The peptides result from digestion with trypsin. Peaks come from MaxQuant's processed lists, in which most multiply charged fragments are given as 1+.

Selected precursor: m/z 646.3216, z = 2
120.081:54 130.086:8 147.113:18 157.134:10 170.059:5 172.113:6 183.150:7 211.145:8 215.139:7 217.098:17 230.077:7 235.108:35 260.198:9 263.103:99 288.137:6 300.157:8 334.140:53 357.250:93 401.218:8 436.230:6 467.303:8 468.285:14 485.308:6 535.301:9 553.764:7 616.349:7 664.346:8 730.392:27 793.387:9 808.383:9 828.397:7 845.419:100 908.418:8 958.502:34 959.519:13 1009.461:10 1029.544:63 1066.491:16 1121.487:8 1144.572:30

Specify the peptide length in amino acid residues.
Number of residues: 11.

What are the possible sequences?
FDALDNMQPLK (prob. 99%)

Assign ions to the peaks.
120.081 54 imm. F
130.086 8 y1-NH3
147.113 18 y1
157.134 10 ?
170.059 5 ?
172.113 6 ?
183.150 7 int PL-CO
211.145 8 int PL
215.139 7 ?
217.098 17 ?
230.077 7 int DN
235.108 35 a2
260.198 9 y2
263.103 99 b2
288.137 6 ?
300.157 8 int DAL
334.140 53 b3
357.250 93 y3
401.218 8 ?
436.230 6 ?
467.303 8 ?
468.285 14 y4-NH3
485.308 6 y4
535.301 9 ?
553.764 7 ?
616.349 7 y5
664.346 8 ?
730.392 27 y6
793.387 9 ?
808.383 9 ?
828.397 7 y7-NH3
845.419 100 y7
908.418 8 ?
958.502 34 y8
959.519 13 ?
1009.461 10 ?
1029.544 63 y9
1066.491 16 ?
1121.487 8 ?
1144.572 30 y10

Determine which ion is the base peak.
The identity of the m/z 845.419 peak is y7: the last 7 residues (DNMQPLK), charge 1+.

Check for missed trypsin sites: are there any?
No, none.

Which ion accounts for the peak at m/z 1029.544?
The identity of the m/z 1029.544 peak is y9: the last 9 residues (ALDNMQPLK), charge 1+.